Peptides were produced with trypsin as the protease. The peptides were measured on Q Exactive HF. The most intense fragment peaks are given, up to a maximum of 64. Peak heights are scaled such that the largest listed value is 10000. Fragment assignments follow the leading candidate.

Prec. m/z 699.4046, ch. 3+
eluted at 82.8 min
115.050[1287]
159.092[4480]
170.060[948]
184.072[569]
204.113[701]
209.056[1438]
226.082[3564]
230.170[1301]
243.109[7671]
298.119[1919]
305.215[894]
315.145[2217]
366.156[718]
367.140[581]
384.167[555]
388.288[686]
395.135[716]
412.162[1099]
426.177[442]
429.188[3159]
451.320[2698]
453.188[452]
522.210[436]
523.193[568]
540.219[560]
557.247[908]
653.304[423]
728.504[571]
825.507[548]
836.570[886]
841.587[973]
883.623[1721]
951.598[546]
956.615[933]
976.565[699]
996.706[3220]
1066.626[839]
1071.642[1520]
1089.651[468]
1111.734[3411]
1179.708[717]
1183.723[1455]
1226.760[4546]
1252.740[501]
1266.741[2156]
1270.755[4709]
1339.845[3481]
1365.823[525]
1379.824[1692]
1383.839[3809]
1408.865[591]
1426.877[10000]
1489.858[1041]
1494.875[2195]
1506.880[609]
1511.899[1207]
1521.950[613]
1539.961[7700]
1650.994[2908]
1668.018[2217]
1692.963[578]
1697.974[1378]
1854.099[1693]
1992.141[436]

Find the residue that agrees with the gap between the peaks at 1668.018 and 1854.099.
The spacing of 186.081 matches tryptophan (W), whose residue mass is 186.079.

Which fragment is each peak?
1426.877 [y7], 1539.961 [y8], 243.109 [b2], 1226.760 [y5], 159.092 [W immonium], 226.082 [b2-NH3], 1339.845 [y6], 1111.734 [y4], 996.706 [y3], 429.188 [b3], 1650.994 [y9-NH3], 451.320 [y1], 315.145 [int(QW)], 1668.018 [y9], 883.623 [y2], 1854.099 [y10], 412.162 [b3-NH3], 557.247 [b4], 305.215 [tag ion], 1521.950 [y8-H2O], 1408.865 [y7-H2O], 540.219 [b4-NH3], 825.507 [y9-H2O(2+)], 653.304 [b5-NH3]

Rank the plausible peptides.
NQWQLSLDDLK(tmtpro)K(tmtpro)
Assignment confidence: confident

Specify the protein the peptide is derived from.
2',3'-cyclic-nucleotide 3'-phosphodiesterase (Cnp, P13233), residues 164 to 175.

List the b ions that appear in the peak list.
b2, b3 and b4.

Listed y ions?
y1, y2, y3, y4, y5, y6, y7, y8, y9 and y10.

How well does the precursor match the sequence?
Calculation gives m/z 699.4047, hence an error of -0.1 ppm.